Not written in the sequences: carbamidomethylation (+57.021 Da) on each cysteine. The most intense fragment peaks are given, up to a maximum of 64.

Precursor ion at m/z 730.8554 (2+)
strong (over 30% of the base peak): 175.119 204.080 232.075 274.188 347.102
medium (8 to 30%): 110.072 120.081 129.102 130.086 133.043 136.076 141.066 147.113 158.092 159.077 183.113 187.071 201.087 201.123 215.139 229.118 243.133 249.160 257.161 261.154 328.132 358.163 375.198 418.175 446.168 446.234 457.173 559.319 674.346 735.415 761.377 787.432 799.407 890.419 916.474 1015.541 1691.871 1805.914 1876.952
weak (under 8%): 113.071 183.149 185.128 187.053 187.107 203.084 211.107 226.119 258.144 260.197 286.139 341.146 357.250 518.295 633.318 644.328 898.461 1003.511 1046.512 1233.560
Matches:
1. CADVVELDLANNK - 0.99
Theoretical neutral mass: 1459.6977 Da
Precursor mass error: -1.0 ppm
Intensity explained: 58%
Bonds covered: 11 of 12
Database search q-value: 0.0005
Neutral mass: 1459.696 Da
Order not shown by the fragments: C1-A2
Ions assigned:
- y1, 147.113
- y2, 261.154
- y3, 375.198
- y4, 446.234
- y5, 559.319
- y6, 674.346
- y7, 787.432
- y8, 916.474
- y9, 1015.541
- b2, 232.075
- b3, 347.102
- b4, 446.168
- y1-H2O, 129.102
- y1-NH3, 130.086
- y8-H2O, 898.461
- a1, 133.043
- a2, 204.080
- a4, 418.175
- int. AD-CO, 159.077
- int. LA, 185.128
- int. AD, 187.071
- int. VE-CO, 201.123
- int. VE-H2O, 211.107
- int. EL-CO, 215.139
- int. VE, 229.118
- int. EL, 243.133
- int. ADV, 286.139
- int. ELD, 358.163

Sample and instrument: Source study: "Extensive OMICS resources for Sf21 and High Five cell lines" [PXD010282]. The study covers Spodoptera frugiperda and Trichoplusia ni. Sample conditions: strain: Sf21; material: cells; extract: tryptic peptides, high pH reversed-phase prefractionated; method: MaxQuant Andromeda peak list, HCD FTMS. Enzyme used for proteolysis: trypsin. The peak lists were processed by MaxQuant, which moves fragments of known charge to their 1+ m/z.